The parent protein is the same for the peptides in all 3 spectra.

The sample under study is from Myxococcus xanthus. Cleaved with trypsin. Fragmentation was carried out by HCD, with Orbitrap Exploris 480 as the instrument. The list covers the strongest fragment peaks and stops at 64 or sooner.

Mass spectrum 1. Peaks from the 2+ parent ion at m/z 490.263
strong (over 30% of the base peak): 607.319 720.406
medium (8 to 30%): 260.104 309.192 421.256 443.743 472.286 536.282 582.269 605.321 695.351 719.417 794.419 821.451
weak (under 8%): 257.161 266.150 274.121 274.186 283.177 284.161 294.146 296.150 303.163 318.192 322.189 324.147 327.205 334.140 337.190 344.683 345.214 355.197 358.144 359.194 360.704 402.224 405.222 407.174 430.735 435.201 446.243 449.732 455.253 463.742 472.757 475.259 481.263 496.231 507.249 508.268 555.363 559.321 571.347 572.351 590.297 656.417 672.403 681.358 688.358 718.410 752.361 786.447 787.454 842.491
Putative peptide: GTTIADFVR [99%]
Explained peaks:
  257.161 y2-NH3
  274.186 y2
  334.140 internal-ADF
  355.197 b4-H2O
  360.704 y6 2+
  402.224 y7-H2O 2+
  421.256 y3
  481.263 parent-H2O 2+
  536.282 y4
  590.297 y5-NH3
  607.319 y5
  720.406 y6
  821.451 y7
Likely co-fragmented peptide: C[Carbamidomethyl]VFVIDPK, 2+, precursor 489.26. Ions: b2 260.104, y3 359.194, b3 407.174, y5 571.347, y6 718.410

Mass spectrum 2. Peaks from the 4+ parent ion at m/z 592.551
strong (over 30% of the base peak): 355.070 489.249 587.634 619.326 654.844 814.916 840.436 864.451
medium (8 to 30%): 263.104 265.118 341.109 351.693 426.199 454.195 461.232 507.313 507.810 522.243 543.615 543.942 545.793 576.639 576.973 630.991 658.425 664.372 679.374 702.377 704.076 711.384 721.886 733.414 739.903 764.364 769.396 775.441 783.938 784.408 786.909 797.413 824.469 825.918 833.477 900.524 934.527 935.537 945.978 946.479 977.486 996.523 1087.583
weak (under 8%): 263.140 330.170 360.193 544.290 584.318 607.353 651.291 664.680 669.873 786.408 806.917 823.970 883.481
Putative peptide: FDLTYVGEDNAEHRPVVLHR [99%]
Explained peaks:
  263.104 b2
  330.170 internal-DLT
  507.313 y8 2+
  507.810 y8 2+ isotope
  543.615 y14 3+
  576.639 y15 3+
  576.973 y15 3+ isotope
  607.353 y10 2+
  630.991 y16 3+
  664.372 y11 2+
  664.680 y17 3+
  702.377 y18 3+
  721.886 y12 2+
  786.408 y13 2+
  786.909 y13 2+ isotope
  814.916 y14 2+
  864.451 y15 2+
  945.978 y16 2+
  946.479 y16 2+ isotope
  996.523 y17 2+

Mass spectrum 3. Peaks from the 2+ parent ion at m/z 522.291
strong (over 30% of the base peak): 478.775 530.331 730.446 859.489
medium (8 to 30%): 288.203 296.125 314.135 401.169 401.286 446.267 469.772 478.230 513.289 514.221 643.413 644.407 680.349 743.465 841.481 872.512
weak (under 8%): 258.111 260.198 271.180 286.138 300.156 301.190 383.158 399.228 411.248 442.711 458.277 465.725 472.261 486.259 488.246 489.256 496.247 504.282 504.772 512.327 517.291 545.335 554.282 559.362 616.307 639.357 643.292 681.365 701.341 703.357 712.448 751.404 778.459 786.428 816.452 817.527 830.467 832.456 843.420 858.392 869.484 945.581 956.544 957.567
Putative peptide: SPESLELIR [99%]
Explained peaks:
  271.180 y2-NH3
  286.138 a3
  288.203 y2
  296.125 b3-H2O
  314.135 b3
  383.158 b4-H2O
  401.169 b4
  401.286 y3
  469.772 y8-H2O 2+
  478.775 y8 2+
  496.247 b5-H2O
  512.327 y4-H2O
  513.289 parent-H2O 2+
  530.331 y4
  643.292 b6
  643.413 y5
  730.446 y6
  841.481 y7-H2O
  859.489 y7
  956.544 y8

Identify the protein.
Threonine--tRNA ligase (thrS, Q1D6E3).

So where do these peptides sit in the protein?
GTTIADFVR (20-28), SPESLELIR (68-76), FDLTYVGEDNAEHRPVVLHR (500-519).

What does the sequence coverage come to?
The peptides include 38 of the 642 residues of the protein (6%).